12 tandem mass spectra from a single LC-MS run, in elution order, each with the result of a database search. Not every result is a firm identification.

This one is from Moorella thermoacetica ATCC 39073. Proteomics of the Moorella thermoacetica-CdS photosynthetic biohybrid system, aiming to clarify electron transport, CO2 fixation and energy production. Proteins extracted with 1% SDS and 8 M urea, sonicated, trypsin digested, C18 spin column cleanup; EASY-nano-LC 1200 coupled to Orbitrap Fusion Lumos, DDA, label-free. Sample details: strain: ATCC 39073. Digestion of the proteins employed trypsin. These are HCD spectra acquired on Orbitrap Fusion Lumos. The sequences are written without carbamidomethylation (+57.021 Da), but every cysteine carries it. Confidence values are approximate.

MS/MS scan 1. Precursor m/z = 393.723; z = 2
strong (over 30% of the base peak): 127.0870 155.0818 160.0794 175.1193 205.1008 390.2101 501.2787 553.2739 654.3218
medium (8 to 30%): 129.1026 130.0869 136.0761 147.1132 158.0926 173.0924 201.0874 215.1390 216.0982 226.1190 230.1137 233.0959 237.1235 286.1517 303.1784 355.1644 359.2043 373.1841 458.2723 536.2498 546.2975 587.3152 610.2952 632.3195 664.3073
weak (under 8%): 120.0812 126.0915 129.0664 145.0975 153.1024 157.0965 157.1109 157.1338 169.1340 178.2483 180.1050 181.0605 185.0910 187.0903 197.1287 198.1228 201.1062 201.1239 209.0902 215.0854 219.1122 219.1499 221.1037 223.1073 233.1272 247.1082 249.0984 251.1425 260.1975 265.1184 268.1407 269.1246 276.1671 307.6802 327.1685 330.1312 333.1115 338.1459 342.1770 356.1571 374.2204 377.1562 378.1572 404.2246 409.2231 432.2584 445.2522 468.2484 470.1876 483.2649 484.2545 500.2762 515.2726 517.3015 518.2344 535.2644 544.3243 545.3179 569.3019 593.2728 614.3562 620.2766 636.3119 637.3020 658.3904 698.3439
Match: ATPQELK [possible, 45%]
Annotation: 129.1026 y1-18, 130.0869 y1-17, 145.0975 a2, 147.1132 y1, 155.0818 b2-18, 173.0924 b2, 260.1975 y2, 307.6802 y5(2+), 500.2762 y4-17, 517.3015 y4, 614.3562 y5

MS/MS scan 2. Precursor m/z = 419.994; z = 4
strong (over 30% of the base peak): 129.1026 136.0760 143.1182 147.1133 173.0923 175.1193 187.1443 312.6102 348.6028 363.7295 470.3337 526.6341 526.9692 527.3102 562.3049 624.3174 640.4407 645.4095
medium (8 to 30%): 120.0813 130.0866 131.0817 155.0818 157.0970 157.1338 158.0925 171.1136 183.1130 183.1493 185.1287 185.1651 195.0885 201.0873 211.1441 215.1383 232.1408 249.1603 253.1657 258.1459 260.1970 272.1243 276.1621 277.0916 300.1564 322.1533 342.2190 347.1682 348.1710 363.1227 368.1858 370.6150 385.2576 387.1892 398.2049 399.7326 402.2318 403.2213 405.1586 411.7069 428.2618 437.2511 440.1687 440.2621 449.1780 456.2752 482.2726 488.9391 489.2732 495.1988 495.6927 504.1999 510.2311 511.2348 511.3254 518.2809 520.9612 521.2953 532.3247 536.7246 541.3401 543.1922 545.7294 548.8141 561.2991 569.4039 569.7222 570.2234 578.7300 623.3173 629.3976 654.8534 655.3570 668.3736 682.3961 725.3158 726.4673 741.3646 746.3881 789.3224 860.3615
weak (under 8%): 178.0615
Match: VLRPDGQLDRPALAR [likely, 80%]
Annotation: 158.0925 y1-17, 175.1193 y1, 185.1651 a2, 342.2190 y6(2+), 399.7326 y7(2+), 456.2752 y8(2+), 488.9391 y13(3+), 489.2732 y13(3+) 13C, 526.6341 y14(3+), 526.9692 y14(3+) 13C, 548.8141 y10(2+), 654.8534 y12(2+), 655.3570 y12(2+) 13C
Looks chimeric with: AEAVPIIK (2+, m/z 420.76): 147.1133 y1, 201.0873 b2, 260.1970 y2, 272.1243 b3, 470.3337 y4, 569.4039 y5, 640.4407 y6

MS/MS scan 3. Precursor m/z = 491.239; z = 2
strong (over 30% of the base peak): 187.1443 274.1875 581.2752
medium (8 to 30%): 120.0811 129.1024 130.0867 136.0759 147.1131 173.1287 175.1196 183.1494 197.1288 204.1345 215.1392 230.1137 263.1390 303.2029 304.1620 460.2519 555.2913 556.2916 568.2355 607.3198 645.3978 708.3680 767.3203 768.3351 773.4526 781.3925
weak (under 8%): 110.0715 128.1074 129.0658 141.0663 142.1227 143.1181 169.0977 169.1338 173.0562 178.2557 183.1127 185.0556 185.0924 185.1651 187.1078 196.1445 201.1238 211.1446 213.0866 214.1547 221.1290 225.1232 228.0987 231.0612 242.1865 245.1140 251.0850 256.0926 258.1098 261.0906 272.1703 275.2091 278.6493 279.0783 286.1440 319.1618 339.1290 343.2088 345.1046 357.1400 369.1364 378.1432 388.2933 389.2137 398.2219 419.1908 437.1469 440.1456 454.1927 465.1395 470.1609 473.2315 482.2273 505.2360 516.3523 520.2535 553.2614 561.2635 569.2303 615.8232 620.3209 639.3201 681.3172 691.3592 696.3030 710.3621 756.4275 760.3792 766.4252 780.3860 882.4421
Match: DGTTFADVR [probable, 90%]
Annotation: 120.0811 imm(F), 173.0562 b2, 175.1196 y1, 256.0926 b3-18, 274.1875 y2, 304.1620 y5(2+), 357.1400 b4-18, 389.2137 y3, 460.2519 y4, 482.2273 precursor-18(2+), 607.3198 y5, 708.3680 y6
Looks chimeric with: QLDDNLQEQLKK (3+, m/z 491.26): 147.1131 y1, 275.2091 y2, 388.2933 y3, 516.3523 y4, 645.3978 y5, 773.4526 y6

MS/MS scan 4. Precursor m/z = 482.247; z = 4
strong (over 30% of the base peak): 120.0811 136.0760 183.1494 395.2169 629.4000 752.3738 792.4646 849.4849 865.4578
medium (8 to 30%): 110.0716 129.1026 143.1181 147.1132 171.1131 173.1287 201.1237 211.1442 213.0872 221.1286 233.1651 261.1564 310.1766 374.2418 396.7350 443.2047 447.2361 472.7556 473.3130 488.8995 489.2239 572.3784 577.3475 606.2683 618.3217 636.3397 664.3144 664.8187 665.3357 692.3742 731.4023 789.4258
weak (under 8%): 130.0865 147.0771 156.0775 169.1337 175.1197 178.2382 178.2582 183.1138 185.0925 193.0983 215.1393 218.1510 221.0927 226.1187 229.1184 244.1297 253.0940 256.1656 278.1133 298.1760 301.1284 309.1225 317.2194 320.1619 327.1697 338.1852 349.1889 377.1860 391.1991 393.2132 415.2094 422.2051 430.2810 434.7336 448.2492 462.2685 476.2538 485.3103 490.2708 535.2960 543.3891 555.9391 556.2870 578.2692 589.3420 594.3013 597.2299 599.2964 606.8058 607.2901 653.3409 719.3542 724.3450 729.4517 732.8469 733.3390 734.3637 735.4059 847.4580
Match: no reliable match

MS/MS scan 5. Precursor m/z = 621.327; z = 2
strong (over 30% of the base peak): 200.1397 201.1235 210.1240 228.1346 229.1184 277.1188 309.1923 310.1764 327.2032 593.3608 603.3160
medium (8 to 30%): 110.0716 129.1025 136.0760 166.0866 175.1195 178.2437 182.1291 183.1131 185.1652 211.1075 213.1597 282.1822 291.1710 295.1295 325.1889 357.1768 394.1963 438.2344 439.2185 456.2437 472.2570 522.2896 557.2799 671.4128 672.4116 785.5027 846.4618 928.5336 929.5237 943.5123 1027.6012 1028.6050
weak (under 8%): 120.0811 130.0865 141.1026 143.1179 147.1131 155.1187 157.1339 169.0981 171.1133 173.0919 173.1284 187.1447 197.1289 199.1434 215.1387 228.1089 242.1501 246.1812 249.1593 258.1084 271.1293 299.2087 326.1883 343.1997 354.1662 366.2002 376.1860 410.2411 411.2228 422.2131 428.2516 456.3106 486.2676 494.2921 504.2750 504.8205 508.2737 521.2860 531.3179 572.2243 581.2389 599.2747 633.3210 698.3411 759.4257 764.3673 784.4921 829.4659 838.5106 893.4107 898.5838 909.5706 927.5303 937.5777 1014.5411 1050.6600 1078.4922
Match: no confident match

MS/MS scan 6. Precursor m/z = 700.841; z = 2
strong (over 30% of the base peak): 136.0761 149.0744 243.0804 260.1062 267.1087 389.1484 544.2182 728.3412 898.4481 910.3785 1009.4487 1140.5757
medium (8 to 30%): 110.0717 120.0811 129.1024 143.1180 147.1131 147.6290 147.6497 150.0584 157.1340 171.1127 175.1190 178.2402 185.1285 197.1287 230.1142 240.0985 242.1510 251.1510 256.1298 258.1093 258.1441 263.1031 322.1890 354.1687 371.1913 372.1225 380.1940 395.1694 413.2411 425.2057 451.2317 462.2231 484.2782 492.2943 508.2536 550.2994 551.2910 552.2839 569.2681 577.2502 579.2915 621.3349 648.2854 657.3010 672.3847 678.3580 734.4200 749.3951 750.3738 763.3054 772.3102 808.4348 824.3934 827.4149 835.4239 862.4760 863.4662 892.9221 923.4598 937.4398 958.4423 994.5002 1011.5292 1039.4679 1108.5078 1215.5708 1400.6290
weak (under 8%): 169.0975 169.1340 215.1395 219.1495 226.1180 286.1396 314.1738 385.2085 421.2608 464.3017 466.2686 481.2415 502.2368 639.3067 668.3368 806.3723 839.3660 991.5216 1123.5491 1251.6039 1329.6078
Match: none found

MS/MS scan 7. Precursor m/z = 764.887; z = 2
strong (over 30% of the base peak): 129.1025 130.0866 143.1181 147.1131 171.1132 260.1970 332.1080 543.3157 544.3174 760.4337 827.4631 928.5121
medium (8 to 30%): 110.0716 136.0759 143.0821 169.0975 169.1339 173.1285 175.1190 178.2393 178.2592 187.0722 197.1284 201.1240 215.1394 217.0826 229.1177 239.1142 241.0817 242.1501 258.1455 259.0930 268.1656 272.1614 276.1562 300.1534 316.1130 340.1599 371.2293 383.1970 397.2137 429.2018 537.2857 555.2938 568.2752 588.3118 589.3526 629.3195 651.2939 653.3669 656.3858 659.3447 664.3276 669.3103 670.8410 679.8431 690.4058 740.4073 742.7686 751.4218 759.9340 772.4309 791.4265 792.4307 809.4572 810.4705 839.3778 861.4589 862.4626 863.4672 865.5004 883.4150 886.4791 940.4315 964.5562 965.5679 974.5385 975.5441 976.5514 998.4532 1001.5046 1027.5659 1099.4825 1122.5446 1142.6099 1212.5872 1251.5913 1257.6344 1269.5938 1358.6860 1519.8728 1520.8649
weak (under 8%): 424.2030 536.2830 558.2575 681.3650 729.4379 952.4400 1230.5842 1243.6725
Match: VGEELDNLAAAAEAR [likely, 75%]
Annotation: 129.1025 a2, 175.1190 y1, 258.1455 a3, 588.3118 y6, 659.3447 y7, 772.4309 y8, 886.4791 y9, 1001.5046 y10

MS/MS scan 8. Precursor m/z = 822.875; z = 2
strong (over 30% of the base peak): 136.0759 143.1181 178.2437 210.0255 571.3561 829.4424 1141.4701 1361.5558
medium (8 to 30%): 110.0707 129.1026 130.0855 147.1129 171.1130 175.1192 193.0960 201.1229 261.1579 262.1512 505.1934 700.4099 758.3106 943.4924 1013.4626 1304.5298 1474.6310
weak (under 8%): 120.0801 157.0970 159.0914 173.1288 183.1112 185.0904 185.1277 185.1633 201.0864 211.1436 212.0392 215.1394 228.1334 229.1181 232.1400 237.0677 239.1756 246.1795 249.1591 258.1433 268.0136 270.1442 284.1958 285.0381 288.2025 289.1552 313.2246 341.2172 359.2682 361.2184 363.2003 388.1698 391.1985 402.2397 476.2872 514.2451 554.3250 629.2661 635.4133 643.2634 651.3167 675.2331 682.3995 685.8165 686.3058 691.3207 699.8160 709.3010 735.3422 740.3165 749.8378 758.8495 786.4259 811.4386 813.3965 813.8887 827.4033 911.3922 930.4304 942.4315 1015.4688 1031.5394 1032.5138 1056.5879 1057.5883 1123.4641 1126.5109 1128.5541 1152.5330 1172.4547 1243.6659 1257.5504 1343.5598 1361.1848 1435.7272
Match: no peptide assigned

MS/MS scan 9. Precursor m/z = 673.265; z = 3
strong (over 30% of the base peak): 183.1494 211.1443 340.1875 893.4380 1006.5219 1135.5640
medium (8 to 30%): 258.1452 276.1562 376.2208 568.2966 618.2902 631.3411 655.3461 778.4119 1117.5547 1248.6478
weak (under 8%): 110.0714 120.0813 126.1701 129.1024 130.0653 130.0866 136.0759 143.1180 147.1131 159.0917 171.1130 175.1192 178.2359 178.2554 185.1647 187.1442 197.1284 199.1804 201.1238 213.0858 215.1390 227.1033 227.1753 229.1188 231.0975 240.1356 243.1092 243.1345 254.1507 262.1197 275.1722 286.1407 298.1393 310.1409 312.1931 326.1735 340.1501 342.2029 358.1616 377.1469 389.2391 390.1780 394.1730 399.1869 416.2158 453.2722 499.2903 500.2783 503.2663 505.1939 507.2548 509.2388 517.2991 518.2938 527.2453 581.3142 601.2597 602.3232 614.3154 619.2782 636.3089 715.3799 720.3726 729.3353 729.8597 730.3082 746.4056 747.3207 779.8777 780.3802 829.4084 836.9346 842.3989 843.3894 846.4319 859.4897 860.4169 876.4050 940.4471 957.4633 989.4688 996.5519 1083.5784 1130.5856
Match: no confident match
Some peaks fit a peptide that may have been co-isolated: ETILTGMGESHLDITLER (3+, m/z 672.34): 175.1192 y1, 231.0975 b2, 518.2938 y4, 746.4056 y6, 859.4897 y7, 996.5519 y8, 1083.5784 y9

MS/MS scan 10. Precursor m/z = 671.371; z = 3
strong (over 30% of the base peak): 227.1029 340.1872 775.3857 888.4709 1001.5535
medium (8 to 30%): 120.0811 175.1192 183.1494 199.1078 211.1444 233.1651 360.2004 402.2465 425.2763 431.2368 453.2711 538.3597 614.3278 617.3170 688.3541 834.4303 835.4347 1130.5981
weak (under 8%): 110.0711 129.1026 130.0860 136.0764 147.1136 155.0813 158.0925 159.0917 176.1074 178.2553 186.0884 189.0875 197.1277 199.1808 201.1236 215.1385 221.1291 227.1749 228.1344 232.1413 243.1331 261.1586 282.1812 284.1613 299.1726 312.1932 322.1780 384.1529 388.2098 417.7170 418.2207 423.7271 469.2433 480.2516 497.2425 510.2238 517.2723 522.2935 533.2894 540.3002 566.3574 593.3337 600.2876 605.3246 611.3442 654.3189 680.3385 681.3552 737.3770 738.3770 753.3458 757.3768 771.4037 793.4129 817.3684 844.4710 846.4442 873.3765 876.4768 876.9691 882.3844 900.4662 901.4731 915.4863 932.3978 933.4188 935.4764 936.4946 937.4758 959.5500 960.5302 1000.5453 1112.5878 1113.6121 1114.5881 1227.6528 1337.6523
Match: unidentified
Some peaks fit a peptide that may have been co-isolated: LPELLSAWAGGAR (2+, m/z 670.87): 175.1192 y1, 211.1444 b2, 340.1872 b3, 360.2004 y4, 431.2368 y5, 453.2711 b4, 566.3574 b5, 617.3170 y6, 688.3541 y7, 775.3857 y8, 888.4709 y9, 1001.5535 y10, 1130.5981 y11, 1227.6528 y12

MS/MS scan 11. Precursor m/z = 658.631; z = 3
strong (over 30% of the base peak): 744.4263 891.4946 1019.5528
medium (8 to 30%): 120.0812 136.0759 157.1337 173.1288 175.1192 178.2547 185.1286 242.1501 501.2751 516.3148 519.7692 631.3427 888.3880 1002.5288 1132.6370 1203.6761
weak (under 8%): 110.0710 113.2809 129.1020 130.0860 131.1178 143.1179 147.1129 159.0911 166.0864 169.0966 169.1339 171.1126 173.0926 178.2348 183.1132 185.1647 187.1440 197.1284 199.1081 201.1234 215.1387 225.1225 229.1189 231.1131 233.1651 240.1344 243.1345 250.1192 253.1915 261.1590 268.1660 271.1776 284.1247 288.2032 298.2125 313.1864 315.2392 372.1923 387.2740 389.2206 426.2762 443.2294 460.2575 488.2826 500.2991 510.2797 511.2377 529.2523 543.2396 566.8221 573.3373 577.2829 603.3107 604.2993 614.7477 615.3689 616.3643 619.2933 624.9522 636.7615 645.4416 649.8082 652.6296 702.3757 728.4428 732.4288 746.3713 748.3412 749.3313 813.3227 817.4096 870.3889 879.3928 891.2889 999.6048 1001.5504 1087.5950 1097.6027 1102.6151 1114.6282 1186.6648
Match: no confident match
Some peaks fit a peptide that may have been co-isolated: IAIQFLDEVIR (2+, m/z 658.88): 175.1192 y1, 185.1286 b2, 288.2032 y2, 298.2125 b3, 387.2740 y3, 516.3148 y4, 573.3373 b5, 631.3427 y5, 744.4263 y6, 891.4946 y7, 1019.5528 y8, 1132.6370 y9, 1203.6761 y10

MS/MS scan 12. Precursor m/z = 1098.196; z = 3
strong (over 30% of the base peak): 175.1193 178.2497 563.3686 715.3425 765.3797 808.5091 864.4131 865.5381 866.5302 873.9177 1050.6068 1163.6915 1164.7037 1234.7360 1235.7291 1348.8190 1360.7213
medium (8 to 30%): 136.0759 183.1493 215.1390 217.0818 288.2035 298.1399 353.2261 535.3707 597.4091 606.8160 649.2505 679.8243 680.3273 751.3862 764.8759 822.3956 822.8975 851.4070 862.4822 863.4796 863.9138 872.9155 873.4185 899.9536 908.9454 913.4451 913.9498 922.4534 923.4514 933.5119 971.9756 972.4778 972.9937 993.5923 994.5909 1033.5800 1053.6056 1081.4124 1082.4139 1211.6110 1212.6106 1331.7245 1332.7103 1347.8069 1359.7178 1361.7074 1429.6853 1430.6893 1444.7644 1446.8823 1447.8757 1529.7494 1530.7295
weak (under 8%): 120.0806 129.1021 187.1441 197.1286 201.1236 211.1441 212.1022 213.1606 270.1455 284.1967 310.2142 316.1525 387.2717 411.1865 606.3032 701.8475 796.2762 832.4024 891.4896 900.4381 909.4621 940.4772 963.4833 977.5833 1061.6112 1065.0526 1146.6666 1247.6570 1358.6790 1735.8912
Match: unassigned
Some peaks fit a peptide that may have been co-isolated: RPVPIPGSEYDM[+15.9949]AVDTVVIAIGQGPNPLVLR (3+, m/z 1097.26): 175.1193 y1, 288.2035 y2, 387.2717 y3, 563.3686 b5, 597.4091 y5, 808.5091 y7, 933.5119 b9, 1050.6068 y10, 1163.6915 y11, 1211.6110 b11, 1347.8069 y13, 1429.6853 b13, 1446.8823 y14